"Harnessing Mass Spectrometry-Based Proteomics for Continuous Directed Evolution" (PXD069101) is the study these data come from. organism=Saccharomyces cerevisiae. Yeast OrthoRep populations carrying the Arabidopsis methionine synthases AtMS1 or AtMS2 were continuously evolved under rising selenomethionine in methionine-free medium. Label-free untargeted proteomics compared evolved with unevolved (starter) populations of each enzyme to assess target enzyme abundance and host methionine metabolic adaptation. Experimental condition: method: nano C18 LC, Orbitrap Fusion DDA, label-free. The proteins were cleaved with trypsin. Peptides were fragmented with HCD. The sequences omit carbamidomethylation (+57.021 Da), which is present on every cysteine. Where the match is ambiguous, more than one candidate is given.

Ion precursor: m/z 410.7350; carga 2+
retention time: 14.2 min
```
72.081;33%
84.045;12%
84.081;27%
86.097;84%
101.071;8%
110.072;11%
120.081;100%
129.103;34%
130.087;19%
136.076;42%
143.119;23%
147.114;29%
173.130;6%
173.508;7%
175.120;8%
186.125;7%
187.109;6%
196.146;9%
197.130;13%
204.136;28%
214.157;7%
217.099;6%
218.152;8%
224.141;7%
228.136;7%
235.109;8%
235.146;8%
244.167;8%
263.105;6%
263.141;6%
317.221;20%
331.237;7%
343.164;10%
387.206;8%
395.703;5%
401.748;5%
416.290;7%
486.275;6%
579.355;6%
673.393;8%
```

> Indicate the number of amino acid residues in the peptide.
Number of residues: 7.

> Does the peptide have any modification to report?
None to report.

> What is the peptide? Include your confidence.
FDVQLAK, 0.98

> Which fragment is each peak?
F immonium 120.08
L/I immonium 86.10
y1-18 129.10
V immonium 72.08
y1 147.11
K-17 immonium 84.08
y1-17 130.09
Q-17 immonium 84.05
internal-DVQ 343.16
Q immonium 101.07
a2 235.11
y2 218.15
y6 673.39
internal-VQ 228.14
y3 331.24
b2 263.11

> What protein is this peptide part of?
SEC14 cytosolic factor (SEC14, P24280), residues 67 to 73.